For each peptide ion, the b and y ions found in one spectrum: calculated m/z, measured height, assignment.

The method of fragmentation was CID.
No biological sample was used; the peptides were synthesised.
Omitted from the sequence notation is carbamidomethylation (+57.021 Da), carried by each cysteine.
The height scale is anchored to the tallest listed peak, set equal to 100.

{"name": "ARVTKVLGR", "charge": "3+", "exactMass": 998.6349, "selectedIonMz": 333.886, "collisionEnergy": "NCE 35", "data": [[164.111, 1, "b3 2+"], [173.116, 6, "y3 2+"], [175.119, 8, "y1"], [222.650, 22, "y4 2+"], [228.146, 2, "b2"], [232.140, 33, "y2"], [278.682, 6, "b5 2+"], [286.698, 2, "y5 2+"], [328.216, 100, "b6 2+"], [337.221, 1, "y6 2+"], [345.224, 78, "y3"], [384.758, 10, "b7 2+"], [386.756, 2, "y7 2+"], [413.269, 1, "b8 2+"], [428.262, 16, "b4"], [444.293, 29, "y4"], [464.806, 1, "y8 2+"], [556.357, 34, "b5"], [572.388, 1, "y5"], [655.425, 1, "b6"], [673.436, 1, "y6"]]}

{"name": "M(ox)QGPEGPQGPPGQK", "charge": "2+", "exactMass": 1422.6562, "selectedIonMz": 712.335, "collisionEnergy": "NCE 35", "data": [[275.171, 2, "y2"], [276.101, 22, "b2"], [332.193, 5, "y3"], [333.123, 18, "b3"], [356.193, 1, "y7 2+"], [404.719, 2, "y8 2+"], [429.246, 17, "y4"], [430.175, 4, "b4"], [433.230, 2, "y9 2+"], [497.751, 1, "y10 2+"], [526.298, 58, "y5"], [546.278, 15, "y11 2+"], [559.218, 31, "b5"], [574.788, 57, "y12 2+"], [583.320, 88, "y6"], [616.240, 9, "b6"], [638.818, 4, "y13 2+"], [711.378, 1, "y7"], [713.292, 1, "b7"], [808.431, 50, "y8"], [841.351, 30, "b8"], [865.453, 100, "y9"], [898.372, 25, "b9"], [994.495, 4, "y10"], [995.425, 9, "b10"], [1091.548, 57, "y11"], [1092.478, 35, "b11"], [1148.569, 76, "y12"], [1149.499, 48, "b12"], [1276.628, 1, "y13"], [1277.558, 12, "b13"]]}

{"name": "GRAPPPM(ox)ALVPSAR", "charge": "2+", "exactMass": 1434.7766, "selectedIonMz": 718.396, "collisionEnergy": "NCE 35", "data": [[214.130, 24, "b2"], [246.156, 1, "y2"], [285.167, 41, "b3"], [333.188, 1, "y3"], [357.219, 3, "y7 2+"], [362.184, 7, "b7 2+"], [382.220, 6, "b4"], [397.703, 7, "b8 2+"], [430.241, 53, "y4"], [454.245, 11, "b9 2+"], [479.263, 12, "y9 2+"], [479.272, 12, "b5"], [503.779, 14, "b10 2+"], [527.789, 54, "y10 2+"], [529.309, 25, "y5"], [552.305, 11, "b11 2+"], [576.316, 100, "y11 2+"], [576.325, 100, "b6"], [611.834, 15, "y12 2+"], [631.340, 15, "b13 2+"], [642.393, 38, "y6"], [689.885, 52, "y13 2+"], [713.430, 8, "y7"], [723.361, 1, "b7"], [794.398, 14, "b8"], [860.466, 30, "y8"], [907.482, 19, "b9"], [957.519, 9, "y9"], [1006.550, 77, "b10"], [1054.571, 13, "y10"], [1103.603, 2, "b11"], [1151.624, 89, "y11"], [1190.635, 7, "b12"], [1222.661, 67, "y12"], [1261.672, 39, "b13"]]}

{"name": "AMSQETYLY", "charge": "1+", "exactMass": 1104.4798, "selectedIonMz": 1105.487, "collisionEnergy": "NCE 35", "data": [[418.175, 1, "b4"], [458.229, 1, "y3"], [547.218, 6, "b5"], [559.276, 2, "y4"], [648.266, 7, "b6"], [688.319, 2, "y5"], [811.329, 46, "b7"], [816.377, 2, "y6"], [903.409, 4, "y7"], [924.413, 100, "b8"], [1034.450, 1, "y8"]]}

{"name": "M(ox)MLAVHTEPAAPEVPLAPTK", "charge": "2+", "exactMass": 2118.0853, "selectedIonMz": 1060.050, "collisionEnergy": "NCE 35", "data": [[345.213, 15, "y3"], [392.167, 2, "b3"], [416.250, 7, "y4"], [463.204, 5, "b4"], [529.334, 3, "y5"], [547.316, 1, "y11 2+"], [549.260, 1, "b10 2+"], [562.273, 8, "b5"], [584.778, 1, "b11 2+"], [626.387, 44, "y6"], [633.305, 4, "b12 2+"], [660.364, 1, "y13 2+"], [699.332, 31, "b6"], [725.456, 18, "y7"], [747.360, 2, "b14 2+"], [779.417, 20, "y15 2+"], [795.886, 2, "b15 2+"], [800.379, 13, "b7"], [828.951, 8, "y16 2+"], [852.428, 1, "b16 2+"], [854.498, 3, "y8"], [864.470, 5, "y17 2+"], [887.947, 10, "b17 2+"], [921.012, 11, "y18 2+"], [929.422, 58, "b8"], [936.473, 2, "b18 2+"], [951.551, 45, "y9"], [986.532, 8, "y19 2+"], [986.997, 8, "b19 2+"], [1022.588, 11, "y10"], [1026.475, 4, "b9"], [1093.625, 5, "y11"], [1097.512, 7, "b10"], [1168.549, 33, "b11"], [1190.678, 100, "y12"], [1265.602, 5, "b12"], [1319.721, 24, "y13"], [1394.644, 14, "b13"], [1420.768, 38, "y14"], [1493.713, 39, "b14"], [1557.827, 34, "y15"], [1590.766, 1, "b15"], [1656.896, 4, "y16"], [1703.849, 6, "b16"], [1727.933, 1, "y17"], [1774.887, 16, "b17"], [1841.017, 1, "y18"], [1972.057, 1, "y19"]]}